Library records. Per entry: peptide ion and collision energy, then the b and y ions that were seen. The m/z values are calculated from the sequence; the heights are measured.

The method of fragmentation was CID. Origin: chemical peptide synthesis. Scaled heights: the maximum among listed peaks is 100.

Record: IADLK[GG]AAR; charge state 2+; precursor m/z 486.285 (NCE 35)
175.119/15 y1
185.128/19 b2
246.156/16 y2
280.169/1 y4^2
300.155/25 b3
317.193/54 y3
328.192/1 b5^2
336.711/8 y5^2
394.225/45 y6^2
399.229/3 b7^2
413.239/10 b4
429.743/100 y7^2
559.331/70 y4
655.377/21 b5
672.415/17 y5
726.414/10 b6
787.442/62 y6
797.452/13 b7
858.479/17 y7

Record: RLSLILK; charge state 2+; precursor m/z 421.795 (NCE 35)
147.113/22 y1
243.686/3 y4^2
260.197/24 y2
373.281/3 y3
470.309/14 b4
573.397/1 y5
583.393/95 b5
686.481/3 y6
696.477/100 b6

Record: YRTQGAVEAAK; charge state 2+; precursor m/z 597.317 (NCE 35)
218.150/6 y2
259.153/1 y5^2
289.187/14 y3
320.172/3 b2
388.706/5 b7^2
418.230/8 y4
421.219/2 b3
453.227/8 b8^2
488.746/7 b9^2
517.298/7 y5
524.265/2 b10^2
549.278/5 b4
588.335/100 y6
645.357/4 y7
677.337/9 b6
773.415/2 y8
776.405/17 b7
874.463/9 y9
905.448/37 b8
976.485/25 b9
1030.564/2 y10
1047.522/48 b10

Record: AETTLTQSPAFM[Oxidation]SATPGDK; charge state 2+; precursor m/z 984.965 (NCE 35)
302.135/2 b3
319.161/3 y3
403.182/1 b4
416.214/73 y4
516.266/9 b5
517.262/31 y5
588.299/3 y6
612.782/2 y12^2
617.314/9 b6
675.331/19 y7
727.335/18 y14^2
745.373/15 b7
783.877/5 y15^2
822.366/14 y8
832.405/26 b8
834.401/11 y16^2
884.925/10 y17^2
929.457/3 b9
949.446/6 y18^2
969.435/12 y9
1000.495/3 b10
1040.472/4 y10
1137.525/100 y11
1147.563/6 b11
1224.557/85 y12
1294.598/8 b12
1352.615/23 y13
1381.630/3 b13
1452.667/15 b14
1453.663/54 y14
1553.715/61 b15
1566.747/3 y15
1650.768/1 b16
1667.795/1 y16
1822.816/2 b18

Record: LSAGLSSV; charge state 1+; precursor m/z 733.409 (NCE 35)
292.150/5 y3
329.182/16 b4
405.234/5 y4
442.266/100 b5
462.256/9 y5
529.298/55 b6
533.293/33 y6
616.330/58 b7
620.325/13 y7

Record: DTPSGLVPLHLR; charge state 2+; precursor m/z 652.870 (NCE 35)
288.203/2 y2
424.279/2 y7^2
425.262/3 y3
452.790/3 y8^2
458.188/1 b5
496.306/2 y9^2
509.272/1 b10^2
538.346/4 y4
544.832/100 y10^2
565.814/4 b11^2
571.272/5 b6
595.356/22 y11^2
635.399/73 y5
670.341/7 b7
734.467/20 y6
847.551/9 y7
904.573/6 y8
991.605/4 y9
1017.536/2 b10
1088.657/3 y10
1130.620/2 b11

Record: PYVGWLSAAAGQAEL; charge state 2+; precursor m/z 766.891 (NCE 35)
261.145/9 y2
332.182/16 y3
360.192/14 b3
417.213/14 b4
460.240/7 y4
517.262/47 y5
588.299/72 y6
603.293/40 b5
659.336/63 y7
716.377/100 b6
730.373/35 y8
803.409/32 b7
817.405/58 y9
874.446/58 b8
930.489/32 y10
945.483/91 b9
1016.520/98 b10
1073.542/16 b11
1116.568/11 y11
1173.590/25 y12
1201.600/37 b12
1272.658/60 y13
1401.680/5 b14